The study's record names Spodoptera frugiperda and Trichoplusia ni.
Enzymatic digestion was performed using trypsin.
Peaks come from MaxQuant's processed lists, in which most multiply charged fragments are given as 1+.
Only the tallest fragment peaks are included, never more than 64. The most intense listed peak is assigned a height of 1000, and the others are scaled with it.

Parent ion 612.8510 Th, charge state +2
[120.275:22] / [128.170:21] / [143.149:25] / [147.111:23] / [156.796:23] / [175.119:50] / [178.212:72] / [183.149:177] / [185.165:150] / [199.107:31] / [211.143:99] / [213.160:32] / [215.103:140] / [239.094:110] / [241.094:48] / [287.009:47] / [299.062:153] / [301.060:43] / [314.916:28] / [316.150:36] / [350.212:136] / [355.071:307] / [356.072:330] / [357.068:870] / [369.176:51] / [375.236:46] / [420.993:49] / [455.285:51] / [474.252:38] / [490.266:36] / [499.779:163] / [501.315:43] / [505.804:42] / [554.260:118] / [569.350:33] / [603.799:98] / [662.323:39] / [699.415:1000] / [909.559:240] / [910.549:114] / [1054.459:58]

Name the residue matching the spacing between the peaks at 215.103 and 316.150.
Measured gap 101.047 versus residue mass 101.048: a match to threonine (T).

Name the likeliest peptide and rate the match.
VDTPLPTPTRK
ID confidence: 99%

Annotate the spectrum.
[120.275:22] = ? / [128.170:21] = ? / [143.149:25] = ? / [147.111:23] = y1 / [156.796:23] = ? / [175.119:50] = ? / [178.212:72] = ? / [183.149:177] = ? / [185.165:150] = ? / [199.107:31] = ? / [211.143:99] = ? / [213.160:32] = ? / [215.103:140] = b2 / [239.094:110] = ? / [241.094:48] = ? / [287.009:47] = ? / [299.062:153] = ? / [301.060:43] = ? / [314.916:28] = ? / [316.150:36] = b3 / [350.212:136] = y6(2+) / [355.071:307] = ? / [356.072:330] = ? / [357.068:870] = ? / [369.176:51] = ? / [375.236:46] = ? / [420.993:49] = ? / [455.285:51] = y8(2+) / [474.252:38] = ? / [490.266:36] = ? / [499.779:163] = ? / [501.315:43] = y4 / [505.804:42] = y9(2+) / [554.260:118] = ? / [569.350:33] = ? / [603.799:98] = ? / [662.323:39] = ? / [699.415:1000] = y6 / [909.559:240] = y8 / [910.549:114] = ? / [1054.459:58] = ?

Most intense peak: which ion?
You are looking at y6 at m/z 699.415, which corresponds to the last 6 residues (PTPTRK), charge 1+.

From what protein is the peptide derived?
Neurofilament heavy polypeptide-like isoform X1 (LOC113505738, A0A7E5WU28, Trichoplusia ni), residues 685 to 695.

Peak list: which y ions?
y1, y4, y6, y8 and y9.